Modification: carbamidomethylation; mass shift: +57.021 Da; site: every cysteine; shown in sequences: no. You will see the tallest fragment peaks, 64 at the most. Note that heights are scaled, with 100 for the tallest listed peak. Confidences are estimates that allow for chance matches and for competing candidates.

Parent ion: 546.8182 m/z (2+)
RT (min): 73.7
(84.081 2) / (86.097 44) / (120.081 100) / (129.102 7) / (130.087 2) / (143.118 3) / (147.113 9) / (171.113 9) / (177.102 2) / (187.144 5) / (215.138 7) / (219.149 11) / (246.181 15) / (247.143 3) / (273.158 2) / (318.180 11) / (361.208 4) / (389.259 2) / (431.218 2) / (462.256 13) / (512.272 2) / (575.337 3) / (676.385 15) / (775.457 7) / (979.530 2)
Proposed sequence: LGFVTITDVK
Confidence: almost certain, 99%
Modified residues: none | Chemical formula: C51H85N11O15 | Calculated mass: 1091.6227 Da | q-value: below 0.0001 | Neutral mass: 1091.622 Da | Residues whose order the peaks leave open: L1-G2
Matched peaks:
mz,ion
84.081,Imm-K-NH3
86.097,Imm-L/I
120.081,Imm-F
129.102,y(1)-H2O
130.087,y(1)-NH3
143.118,a(2)
147.113,y(1)
171.113,b(2)
187.144,int TI-CO
215.138,int TI
219.149,int FV-CO
246.181,y(2)
247.143,int FV
318.180,b(3)
361.208,y(3)
462.256,y(4)
575.337,y(5)
676.385,y(6)
775.457,y(7)

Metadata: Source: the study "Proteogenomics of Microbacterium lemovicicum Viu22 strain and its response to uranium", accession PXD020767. This one is from Microbacterium sp. LEw-1055. Sample conditions: strain: Viu22. The peptides result from digestion with trypsin. Instrument used: Q Exactive HF.